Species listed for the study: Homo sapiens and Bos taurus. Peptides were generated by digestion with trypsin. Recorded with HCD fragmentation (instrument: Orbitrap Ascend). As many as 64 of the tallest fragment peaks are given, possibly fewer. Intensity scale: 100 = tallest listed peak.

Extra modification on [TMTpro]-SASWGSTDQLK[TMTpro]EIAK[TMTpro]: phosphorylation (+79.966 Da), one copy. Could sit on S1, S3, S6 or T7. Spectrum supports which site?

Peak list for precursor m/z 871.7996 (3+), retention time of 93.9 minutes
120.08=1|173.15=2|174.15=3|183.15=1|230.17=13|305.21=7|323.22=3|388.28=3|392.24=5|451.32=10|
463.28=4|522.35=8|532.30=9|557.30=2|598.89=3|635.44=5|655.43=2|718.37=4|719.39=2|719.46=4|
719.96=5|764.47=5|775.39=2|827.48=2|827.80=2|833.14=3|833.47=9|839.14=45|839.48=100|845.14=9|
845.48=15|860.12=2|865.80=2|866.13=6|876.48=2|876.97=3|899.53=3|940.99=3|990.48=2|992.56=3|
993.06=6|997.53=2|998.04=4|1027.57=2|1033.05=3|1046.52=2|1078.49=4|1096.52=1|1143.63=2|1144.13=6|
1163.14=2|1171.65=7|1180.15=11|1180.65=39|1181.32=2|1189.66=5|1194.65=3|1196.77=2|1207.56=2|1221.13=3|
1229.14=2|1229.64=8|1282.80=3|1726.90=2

Looking at b1 at 392.24 and b2 at 463.28, the match is with S3, not with S1. Ion(s) y11++ at 899.53 and y12++ at 992.56: match for S3, no match for S6. The site that agrees with y11++ at 899.53 and y12++ at 992.56 is S3 and not T7. The modified residue is S3: [TMTpro]-SAS[Phospho]WGSTDQLK[TMTpro]EIAK[TMTpro].

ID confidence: 0.99
Assignments: 451.32 is y1, 522.35 is y2, 635.44 is y3, 764.47 is y4, 1196.77 is y5, 598.89 is y5++, 655.43 is y6++, 719.46 is y7++, 899.53 is y11++, 992.56 is y12++, 392.24 is b1, 463.28 is b2, 1046.52 is b13++, 532.30 is b3-H3PO4, 718.37 is b4-H3PO4, 775.39 is b5-H3PO4, 1078.49 is b8-H3PO4, 876.48 is b11-H3PO4++, 940.99 is b12-H3PO4++, 997.53 is b13-H3PO4++, 1033.05 is b14-H3PO4++, 839.14 is precursor-H3PO4+++, 865.80 is precursor-H2O+++, 866.13 is precursor-NH3+++, 305.21 is tag ion, 719.96 is y7++ isotope, 839.48 is precursor-H3PO4+++ isotope, 876.97 is b11-H3PO4++ isotope, 993.06 is y12++ isotope, 998.04 is b13-H3PO4++ isotope